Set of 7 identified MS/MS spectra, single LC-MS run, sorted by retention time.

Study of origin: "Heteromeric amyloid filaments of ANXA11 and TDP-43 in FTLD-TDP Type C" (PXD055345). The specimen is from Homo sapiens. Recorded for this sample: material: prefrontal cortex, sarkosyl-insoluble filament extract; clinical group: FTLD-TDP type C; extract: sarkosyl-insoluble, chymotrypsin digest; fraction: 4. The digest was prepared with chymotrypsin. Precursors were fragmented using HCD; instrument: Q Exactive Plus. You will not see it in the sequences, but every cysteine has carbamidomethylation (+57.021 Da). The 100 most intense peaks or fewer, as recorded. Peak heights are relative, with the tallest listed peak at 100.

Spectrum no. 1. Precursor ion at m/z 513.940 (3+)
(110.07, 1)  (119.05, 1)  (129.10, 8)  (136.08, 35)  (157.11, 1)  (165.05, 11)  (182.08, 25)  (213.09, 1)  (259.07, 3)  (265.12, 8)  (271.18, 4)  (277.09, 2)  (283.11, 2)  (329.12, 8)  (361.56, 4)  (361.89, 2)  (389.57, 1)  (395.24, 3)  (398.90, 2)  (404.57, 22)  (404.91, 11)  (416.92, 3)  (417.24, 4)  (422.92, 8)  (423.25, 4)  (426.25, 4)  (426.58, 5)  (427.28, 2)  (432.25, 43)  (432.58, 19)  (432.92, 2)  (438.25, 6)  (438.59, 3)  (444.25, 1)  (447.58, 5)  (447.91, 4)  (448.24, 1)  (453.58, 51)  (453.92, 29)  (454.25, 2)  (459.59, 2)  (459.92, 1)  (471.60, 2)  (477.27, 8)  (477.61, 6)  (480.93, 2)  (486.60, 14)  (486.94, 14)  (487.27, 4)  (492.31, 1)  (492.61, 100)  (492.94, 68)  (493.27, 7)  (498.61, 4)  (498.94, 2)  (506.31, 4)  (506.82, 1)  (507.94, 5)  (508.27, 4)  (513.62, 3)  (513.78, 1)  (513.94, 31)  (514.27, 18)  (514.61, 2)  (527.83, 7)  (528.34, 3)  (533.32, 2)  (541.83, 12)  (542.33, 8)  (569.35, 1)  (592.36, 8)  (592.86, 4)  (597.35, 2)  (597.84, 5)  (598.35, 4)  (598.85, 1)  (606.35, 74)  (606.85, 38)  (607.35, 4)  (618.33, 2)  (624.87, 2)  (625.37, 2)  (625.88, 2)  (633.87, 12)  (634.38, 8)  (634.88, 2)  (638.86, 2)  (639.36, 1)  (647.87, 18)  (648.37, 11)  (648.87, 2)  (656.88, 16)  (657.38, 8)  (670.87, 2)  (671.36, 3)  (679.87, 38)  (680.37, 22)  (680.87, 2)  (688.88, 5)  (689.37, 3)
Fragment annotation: 182.08: y1+ +Y | 329.12: y2+ +M(ox) | 569.35: b6+ | 427.28: b8++ +KR | 506.31: b10++ +SA | 541.83: b11++ +A | 606.35: b12++ +E | 679.87: b13++ +M(ox) | 265.12: y2-CH4SO+ | 533.32: b11-NH3++ | 597.35: b12-H2O++ | 597.84: b12-NH3++ | 670.87: b13-H2O++ | 671.36: b13-NH3++ | 492.61: prec-CH4SO+++ | 507.94: prec-H2O+++ | 513.94: prec+++ | 136.08: Imm-Y | 492.94: prec-CH4SO+++ M+1 | 493.27: prec-CH4SO+++ M+2 | 506.82: b10++ M+1 | 508.27: prec-H2O+++ M+1 | 514.27: prec+++ M+1 | 514.61: prec+++ M+2 | 542.33: b11++ M+1 | 598.35: b12-NH3++ M+1 | 598.85: b12-NH3++ M+2 | 606.85: b12++ M+1 | 607.35: b12++ M+2 | 680.37: b13++ M+1 | 680.87: b13++ M+2
Putative IDs:
1. RGKAGVKRSAAEM(ox)Y | very high, 99%
Calculated monoisotopic mass: 1538.7987 Da
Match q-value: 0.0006
Peptide ends: one end was not made by the enzyme

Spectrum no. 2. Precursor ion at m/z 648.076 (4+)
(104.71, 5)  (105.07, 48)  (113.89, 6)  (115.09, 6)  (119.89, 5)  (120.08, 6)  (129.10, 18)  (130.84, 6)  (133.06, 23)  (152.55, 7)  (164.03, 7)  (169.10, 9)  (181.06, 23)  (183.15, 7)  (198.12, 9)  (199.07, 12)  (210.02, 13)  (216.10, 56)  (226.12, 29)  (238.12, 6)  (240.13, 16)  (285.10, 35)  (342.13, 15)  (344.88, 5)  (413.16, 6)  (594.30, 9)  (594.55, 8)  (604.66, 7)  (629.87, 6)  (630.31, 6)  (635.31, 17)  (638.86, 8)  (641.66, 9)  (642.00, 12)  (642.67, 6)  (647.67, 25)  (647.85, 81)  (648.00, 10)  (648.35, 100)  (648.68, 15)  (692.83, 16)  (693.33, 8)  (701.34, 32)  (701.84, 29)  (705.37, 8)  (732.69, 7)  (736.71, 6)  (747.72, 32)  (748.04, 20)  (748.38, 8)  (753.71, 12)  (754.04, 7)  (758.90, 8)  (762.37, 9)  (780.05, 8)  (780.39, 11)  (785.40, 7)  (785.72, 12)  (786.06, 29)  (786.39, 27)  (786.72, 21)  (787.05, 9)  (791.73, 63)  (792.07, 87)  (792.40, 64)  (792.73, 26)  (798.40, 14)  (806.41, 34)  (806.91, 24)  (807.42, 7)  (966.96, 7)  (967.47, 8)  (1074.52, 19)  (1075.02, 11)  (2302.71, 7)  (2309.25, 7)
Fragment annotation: 133.06: y1+ +N | 701.34: y13++ | 806.41: y15++ +PL | 966.96: y18++ +SSF | 791.73: y22+++ | 216.10: b2+ +SQ | 1074.52: b10+ | 594.30: b11++ +L | 692.83: y13-NH3++ | 199.07: b2-NH3+ | 120.08: Imm-F | 693.33: y13-NH3++ M+1 | 701.84: y13++ M+1 | 792.07: y22+++ M+1 | 792.40: y22+++ M+2 | 792.73: y22+++ M+3 | 806.91: y15++ M+1
Putative IDs:
1. SQPQSKSSFPLPGRKNKGNSNSEN at M+1 | high, 90%
Calculated monoisotopic mass: 2587.2739 Da
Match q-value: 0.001

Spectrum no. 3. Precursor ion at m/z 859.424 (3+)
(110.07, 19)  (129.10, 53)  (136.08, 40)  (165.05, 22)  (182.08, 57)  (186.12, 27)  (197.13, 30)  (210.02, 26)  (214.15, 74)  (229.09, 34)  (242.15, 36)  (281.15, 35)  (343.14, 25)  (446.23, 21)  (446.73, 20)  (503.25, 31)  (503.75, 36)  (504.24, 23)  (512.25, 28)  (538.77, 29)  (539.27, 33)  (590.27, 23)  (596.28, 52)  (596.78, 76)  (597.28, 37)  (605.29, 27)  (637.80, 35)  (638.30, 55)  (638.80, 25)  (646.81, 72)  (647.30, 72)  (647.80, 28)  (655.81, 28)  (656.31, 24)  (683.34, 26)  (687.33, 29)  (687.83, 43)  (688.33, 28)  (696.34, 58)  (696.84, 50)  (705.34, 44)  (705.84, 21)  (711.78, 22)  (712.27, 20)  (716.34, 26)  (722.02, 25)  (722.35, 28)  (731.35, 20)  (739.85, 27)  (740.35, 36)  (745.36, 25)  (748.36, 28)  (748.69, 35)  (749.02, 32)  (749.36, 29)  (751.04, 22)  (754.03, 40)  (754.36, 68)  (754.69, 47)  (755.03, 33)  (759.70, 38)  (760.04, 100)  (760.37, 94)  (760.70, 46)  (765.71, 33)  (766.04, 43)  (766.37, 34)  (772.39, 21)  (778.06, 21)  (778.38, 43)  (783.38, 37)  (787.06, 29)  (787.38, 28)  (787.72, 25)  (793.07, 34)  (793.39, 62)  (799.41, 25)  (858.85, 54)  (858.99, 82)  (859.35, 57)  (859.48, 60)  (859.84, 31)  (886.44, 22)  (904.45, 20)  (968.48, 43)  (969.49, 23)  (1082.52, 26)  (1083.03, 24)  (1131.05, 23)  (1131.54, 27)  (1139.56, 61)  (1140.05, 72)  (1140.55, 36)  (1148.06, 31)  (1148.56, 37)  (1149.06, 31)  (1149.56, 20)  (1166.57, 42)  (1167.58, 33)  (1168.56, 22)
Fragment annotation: 182.08: y1+ +Y | 281.15: y2+ +V | 1166.57: y10+ | 242.15: b2+ +QI | 512.25: b8++ | 605.29: b10++ +AD | 655.81: b11++ +T | 705.34: b12++ +V | 1148.06: b20++ | 446.23: b7-H2O++ | 503.25: b8-H2O++ | 503.75: b8-NH3++ | 538.77: b9-H2O++ | 539.27: b9-NH3++ | 596.28: b10-H2O++ | 596.78: b10-NH3++ | 646.81: b11-H2O++ | 696.34: b12-H2O++ | 739.85: b13-H2O++ | 740.35: b13-NH3++ | 783.38: b14-H2O++ | 904.45: b16-NH3++ | 968.48: b17-NH3++ | 1082.52: b19-NH3++ | 1139.56: b20-NH3++ | 214.15: a2+ | 229.09: internal NN | 343.14: internal NNN | 110.07: Imm-H | 136.08: Imm-Y | 504.24: b8-NH3++ M+1 | 597.28: b10-NH3++ M+1 | 647.30: b11-H2O++ M+1 | 647.80: b11-H2O++ M+2 | 656.31: b11++ M+1 | 696.84: b12-H2O++ M+1 | 705.84: b12++ M+1 | 1140.05: b20-NH3++ M+1 | 1140.55: b20-NH3++ M+2 | 1148.56: b20++ M+1 | 1149.06: b20++ M+2 | 1149.56: b20++ M+3 | 1167.58: y10+ M+1
Putative IDs:
1. QIKECHLNADTVSSKLQNNNVY at M+1 | high, 90%
Calculated monoisotopic mass: 2574.2496 Da
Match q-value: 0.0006

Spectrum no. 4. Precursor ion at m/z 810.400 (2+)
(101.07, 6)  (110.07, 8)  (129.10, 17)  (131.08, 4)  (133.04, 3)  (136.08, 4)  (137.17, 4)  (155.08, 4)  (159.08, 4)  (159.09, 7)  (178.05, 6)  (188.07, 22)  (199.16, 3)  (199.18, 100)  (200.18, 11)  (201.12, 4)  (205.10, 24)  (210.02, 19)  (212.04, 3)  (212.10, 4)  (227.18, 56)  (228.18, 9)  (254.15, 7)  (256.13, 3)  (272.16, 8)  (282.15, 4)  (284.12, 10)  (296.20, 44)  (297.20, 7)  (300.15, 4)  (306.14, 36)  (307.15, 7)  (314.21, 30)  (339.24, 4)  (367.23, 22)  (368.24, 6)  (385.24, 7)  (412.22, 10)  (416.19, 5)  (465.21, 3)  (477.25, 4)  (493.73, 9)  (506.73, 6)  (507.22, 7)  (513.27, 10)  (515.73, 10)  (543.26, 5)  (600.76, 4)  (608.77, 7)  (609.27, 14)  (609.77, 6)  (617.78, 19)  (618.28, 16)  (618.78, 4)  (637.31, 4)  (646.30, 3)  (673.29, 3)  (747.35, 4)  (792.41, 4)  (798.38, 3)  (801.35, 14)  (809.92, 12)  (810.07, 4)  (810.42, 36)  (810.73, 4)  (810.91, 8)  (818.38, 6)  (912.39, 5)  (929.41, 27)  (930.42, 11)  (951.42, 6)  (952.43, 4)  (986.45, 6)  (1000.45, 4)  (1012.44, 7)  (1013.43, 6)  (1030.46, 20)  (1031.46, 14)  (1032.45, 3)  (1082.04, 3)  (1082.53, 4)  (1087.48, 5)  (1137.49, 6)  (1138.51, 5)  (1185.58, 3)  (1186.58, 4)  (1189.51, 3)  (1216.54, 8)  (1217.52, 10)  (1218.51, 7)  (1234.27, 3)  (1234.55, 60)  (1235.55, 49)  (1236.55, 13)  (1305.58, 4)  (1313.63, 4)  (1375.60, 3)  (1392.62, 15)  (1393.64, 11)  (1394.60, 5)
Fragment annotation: 205.10: y1+ +W | 306.14: y2+ +T | 951.42: y7+ | 1137.49: y9+ +GE | 1234.55: y10+ +P | 617.78: y10++ | 1305.58: y11+ +A | 1392.62: y12+ +S | 227.18: b2+ +LI | 314.21: b3+ +S | 385.24: b4+ +A | 1185.58: b11+ | 1313.63: b12+ +Q | 416.19: y3-H2O+ | 1216.54: y10-H2O+ | 1217.52: y10-NH3+ | 608.77: y10-H2O++ | 609.27: y10-NH3++ | 1375.60: y12-NH3+ | 296.20: b3-H2O+ | 367.23: b4-H2O+ | 199.18: a2+ | 131.08: internal SA-CO | 155.08: internal PG | 159.08: internal SA | 201.12: internal IS | 254.15: internal ISA-H2O | 256.13: internal SAP | 272.16: internal ISA | 284.12: internal PGE | 412.22: internal PGEK | 101.07: Imm-Q | 133.04: Imm-C(cam) | 159.09: Imm-W | 200.18: a2+ M+1 | 228.18: b2+ M+1 | 297.20: b3-H2O+ M+1 | 307.15: y2+ M+1 | 368.24: b4-H2O+ M+1 | 609.77: y10-NH3++ M+1 | 618.28: y10++ M+1 | 952.43: y7+ M+1 | 1186.58: b11+ M+1 | 1235.55: y10+ M+1 | 1236.55: y10+ M+2 | 1393.64: y12+ M+1
Putative IDs:
1. LISAPGEKTCQQTW at M+1 | very high, 99%
Calculated monoisotopic mass: 1617.7821 Da
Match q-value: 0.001

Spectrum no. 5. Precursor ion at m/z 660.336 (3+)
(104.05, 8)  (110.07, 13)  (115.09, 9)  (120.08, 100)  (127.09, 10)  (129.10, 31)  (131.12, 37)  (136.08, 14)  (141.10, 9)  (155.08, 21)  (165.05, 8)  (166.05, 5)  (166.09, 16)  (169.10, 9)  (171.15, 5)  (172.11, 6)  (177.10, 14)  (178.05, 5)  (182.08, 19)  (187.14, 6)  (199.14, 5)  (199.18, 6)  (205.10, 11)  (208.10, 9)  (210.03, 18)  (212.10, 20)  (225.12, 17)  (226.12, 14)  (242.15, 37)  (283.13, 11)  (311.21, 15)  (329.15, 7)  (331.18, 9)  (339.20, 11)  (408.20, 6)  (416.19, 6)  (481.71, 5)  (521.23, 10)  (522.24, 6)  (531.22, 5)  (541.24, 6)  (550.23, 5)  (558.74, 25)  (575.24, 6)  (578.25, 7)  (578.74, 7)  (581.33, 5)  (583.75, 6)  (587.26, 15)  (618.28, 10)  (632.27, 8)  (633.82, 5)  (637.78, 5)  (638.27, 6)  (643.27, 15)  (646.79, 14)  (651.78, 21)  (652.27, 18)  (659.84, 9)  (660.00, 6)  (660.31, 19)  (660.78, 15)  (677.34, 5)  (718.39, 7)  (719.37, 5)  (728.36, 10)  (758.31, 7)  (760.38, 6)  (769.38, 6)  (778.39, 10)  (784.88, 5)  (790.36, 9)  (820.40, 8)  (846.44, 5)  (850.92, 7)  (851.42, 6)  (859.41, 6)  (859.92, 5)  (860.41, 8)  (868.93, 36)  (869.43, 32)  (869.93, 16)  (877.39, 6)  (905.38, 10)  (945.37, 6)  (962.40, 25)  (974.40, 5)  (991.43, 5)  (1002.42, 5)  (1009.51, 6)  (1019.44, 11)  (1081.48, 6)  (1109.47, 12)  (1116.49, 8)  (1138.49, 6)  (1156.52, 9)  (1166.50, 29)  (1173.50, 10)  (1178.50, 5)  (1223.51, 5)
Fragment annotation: 182.08: y1+ +Y | 283.13: y2+ +T | 1156.52: y9+ | 784.88: y13++ | 820.40: y14++ +A | 868.93: y15++ +P | 242.15: b2+ +IQ | 339.20: b3+ +P | 860.41: y15-NH3++ | 225.12: b2-NH3+ | 311.21: a3+ | 660.00: prec+++ | 226.12: internal PAG | 581.33: internal PAGILE | 110.07: Imm-H | 136.08: Imm-Y | 869.43: y15++ M+1 | 869.93: y15++ M+2
Putative IDs:
1. IQPAGILEHQYKESTTY at M+1 | very high, 99%
Calculated monoisotopic mass: 1976.9844 Da
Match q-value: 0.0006

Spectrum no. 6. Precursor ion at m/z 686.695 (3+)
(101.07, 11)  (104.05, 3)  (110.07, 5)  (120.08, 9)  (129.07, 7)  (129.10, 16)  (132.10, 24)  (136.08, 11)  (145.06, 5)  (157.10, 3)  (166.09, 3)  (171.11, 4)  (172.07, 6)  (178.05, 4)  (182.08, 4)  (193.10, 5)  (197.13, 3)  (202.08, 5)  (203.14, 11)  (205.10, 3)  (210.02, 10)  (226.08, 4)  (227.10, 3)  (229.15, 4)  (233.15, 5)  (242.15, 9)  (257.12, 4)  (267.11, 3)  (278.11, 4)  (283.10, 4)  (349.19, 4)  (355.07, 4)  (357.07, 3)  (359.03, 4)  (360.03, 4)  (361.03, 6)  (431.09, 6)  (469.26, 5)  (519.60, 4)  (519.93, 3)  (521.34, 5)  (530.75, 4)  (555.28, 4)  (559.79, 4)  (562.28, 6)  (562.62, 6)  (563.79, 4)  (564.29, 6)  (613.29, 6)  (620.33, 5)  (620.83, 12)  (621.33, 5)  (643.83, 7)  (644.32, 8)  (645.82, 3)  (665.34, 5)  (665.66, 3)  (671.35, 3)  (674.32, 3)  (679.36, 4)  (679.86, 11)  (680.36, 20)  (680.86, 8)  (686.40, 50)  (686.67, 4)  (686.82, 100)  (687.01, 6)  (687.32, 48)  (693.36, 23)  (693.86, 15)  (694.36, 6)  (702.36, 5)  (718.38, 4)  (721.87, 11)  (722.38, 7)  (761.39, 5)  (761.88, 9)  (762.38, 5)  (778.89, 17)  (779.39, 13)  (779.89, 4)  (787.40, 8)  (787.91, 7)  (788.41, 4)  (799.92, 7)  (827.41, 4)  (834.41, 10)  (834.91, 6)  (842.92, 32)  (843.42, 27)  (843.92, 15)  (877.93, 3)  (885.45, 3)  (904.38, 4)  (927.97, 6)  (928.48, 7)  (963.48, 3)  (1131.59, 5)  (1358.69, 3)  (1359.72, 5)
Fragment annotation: 132.10: y1+ +L | 203.14: y2+ +A | 278.11: b3+ +GYG | 643.83: b12++ | 693.36: b13++ +V | 721.87: b14++ +G | 778.89: b15++ +N | 842.92: b16++ +Q | 927.97: b18++ +LG | 242.15: y3-H2O+ | 834.41: b16-NH3++ | 193.10: a2+ | 680.36: prec-H2O+++ | 101.07: Imm-Q | 136.08: Imm-Y | 693.86: b13++ M+1 | 694.36: b13++ M+2 | 722.38: b14++ M+1 | 779.39: b15++ M+1 | 779.89: b15++ M+2 | 834.91: b16-NH3++ M+1 | 843.42: b16++ M+1 | 843.92: b16++ M+2
Putative IDs:
1. GYGVQKRPLDDGVGNQLGAL at M+1 | very high, 99%
Calculated monoisotopic mass: 2056.0702 Da
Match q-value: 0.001

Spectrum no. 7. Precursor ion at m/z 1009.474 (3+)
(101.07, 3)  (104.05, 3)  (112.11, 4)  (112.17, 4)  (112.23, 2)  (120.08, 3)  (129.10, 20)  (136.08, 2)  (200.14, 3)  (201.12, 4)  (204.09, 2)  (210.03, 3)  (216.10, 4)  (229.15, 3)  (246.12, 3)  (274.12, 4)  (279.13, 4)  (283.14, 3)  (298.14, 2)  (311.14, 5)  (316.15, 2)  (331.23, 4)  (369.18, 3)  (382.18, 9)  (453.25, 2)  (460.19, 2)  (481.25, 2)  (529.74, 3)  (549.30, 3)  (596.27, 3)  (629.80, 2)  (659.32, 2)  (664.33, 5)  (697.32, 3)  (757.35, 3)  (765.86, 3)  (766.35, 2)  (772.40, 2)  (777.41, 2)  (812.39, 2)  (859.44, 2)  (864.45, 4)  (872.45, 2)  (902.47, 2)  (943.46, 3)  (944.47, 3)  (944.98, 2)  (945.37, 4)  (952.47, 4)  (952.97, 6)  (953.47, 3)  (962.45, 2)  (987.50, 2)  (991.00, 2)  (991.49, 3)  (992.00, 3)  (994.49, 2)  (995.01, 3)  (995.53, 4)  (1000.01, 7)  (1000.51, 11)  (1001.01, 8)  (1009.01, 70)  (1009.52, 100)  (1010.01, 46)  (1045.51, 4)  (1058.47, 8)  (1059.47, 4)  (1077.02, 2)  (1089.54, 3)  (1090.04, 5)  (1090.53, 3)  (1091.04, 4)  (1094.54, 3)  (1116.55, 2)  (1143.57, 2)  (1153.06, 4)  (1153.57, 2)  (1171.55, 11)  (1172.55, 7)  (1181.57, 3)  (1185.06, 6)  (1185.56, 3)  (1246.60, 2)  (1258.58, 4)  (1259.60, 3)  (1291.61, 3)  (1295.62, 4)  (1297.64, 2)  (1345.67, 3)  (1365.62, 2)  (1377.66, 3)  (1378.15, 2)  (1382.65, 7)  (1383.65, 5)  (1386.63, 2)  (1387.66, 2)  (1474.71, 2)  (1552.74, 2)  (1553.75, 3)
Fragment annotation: 331.23: y3+ +KAL | 549.30: y5+ +SM | 664.33: y6+ +D | 777.41: y7+ +L | 864.45: y8+ +S | 1094.54: y10+ +TE | 1181.57: y11+ +S | 1295.62: y12+ +N | 1382.65: y13+ +S | 1552.74: y15+ +GL | 1297.64: y25++ | 945.37: b9+ | 1058.47: b10+ +I | 529.74: b10++ | 1171.55: b11+ +I | 1258.58: b12+ +S | 629.80: b12++ | 1386.63: b13+ +Q | 765.86: b15++ +SG | 1365.62: y13-NH3+ | 1089.54: y21-H2O++ | 1090.04: y21-NH3++ | 298.14: internal SLD-H2O | 316.15: internal SLD | 101.07: Imm-Q | 104.05: Imm-M | 1059.47: b10+ M+1 | 1090.53: y21-NH3++ M+1 | 1172.55: b11+ M+1 | 1259.60: b12+ M+1 | 1383.65: y13+ M+1 | 1553.75: y15+ M+1
Putative IDs:
1. MDGQGQRGDIISQSGLSNSTESLDSMKAL at M+1 | very high, 98%
Calculated monoisotopic mass: 3024.4128 Da
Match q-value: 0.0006